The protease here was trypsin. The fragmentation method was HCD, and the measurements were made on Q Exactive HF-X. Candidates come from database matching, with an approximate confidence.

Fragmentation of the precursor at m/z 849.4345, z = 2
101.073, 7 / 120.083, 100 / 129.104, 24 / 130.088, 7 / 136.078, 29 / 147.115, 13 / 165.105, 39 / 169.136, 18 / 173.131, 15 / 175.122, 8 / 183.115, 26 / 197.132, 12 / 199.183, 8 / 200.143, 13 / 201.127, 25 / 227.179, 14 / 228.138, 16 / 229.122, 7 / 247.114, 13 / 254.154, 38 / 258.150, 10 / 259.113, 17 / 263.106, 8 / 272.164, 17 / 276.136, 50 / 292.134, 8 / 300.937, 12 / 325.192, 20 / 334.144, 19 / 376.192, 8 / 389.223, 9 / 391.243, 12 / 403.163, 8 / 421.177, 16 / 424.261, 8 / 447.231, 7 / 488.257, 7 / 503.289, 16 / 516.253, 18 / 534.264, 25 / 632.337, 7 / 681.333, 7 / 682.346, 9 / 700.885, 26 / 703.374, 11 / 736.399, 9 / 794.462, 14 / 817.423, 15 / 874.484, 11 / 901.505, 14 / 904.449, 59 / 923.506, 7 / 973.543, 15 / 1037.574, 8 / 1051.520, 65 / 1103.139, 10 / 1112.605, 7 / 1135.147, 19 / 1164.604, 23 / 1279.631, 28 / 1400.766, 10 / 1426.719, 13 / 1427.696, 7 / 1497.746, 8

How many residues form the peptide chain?
The peptide is 15 residues long.

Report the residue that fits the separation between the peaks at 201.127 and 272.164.
Delta = 71.037; match: alanine (A) (residue mass 71.037).

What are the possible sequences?
ISAFDLFSNAENIEK
Confidence in the match: firm, 99%
Could also be: none found

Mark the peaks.
147.115 (y1) | 503.289 (y4) | 632.337 (y5) | 703.374 (y6) | 817.423 (y7) | 904.449 (y8) | 1051.520 (y9) | 1164.604 (y10) | 1279.631 (y11) | 1426.719 (y12) | 1497.746 (y13) | 201.127 (b2) | 272.164 (b3) | 534.264 (b5) | 129.104 (y1-18) | 130.088 (y1-17) | 258.150 (y2-18) | 183.115 (b2-18) | 254.154 (b3-18) | 516.253 (b5-18) | 173.131 (a2) | 200.143 (int(NI-28)) | 228.138 (int(NI)) | 229.122 (int(DL)) | 263.106 (int(FD)) | 334.144 (int(AFD)) | 376.192 (int(FDL)) | 421.177 (int(SAFD)) | 447.231 (int(AFDL)) | 120.083 (immonium F)

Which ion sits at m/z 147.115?
The ion at m/z 147.115 is y1, corresponding to the last residue (K), charge 1+.

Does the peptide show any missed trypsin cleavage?
No, none.

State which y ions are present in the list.
y1, y4, y5, y6, y7, y8, y9, y10, y11, y12 and y13.

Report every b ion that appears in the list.
b2, b3 and b5.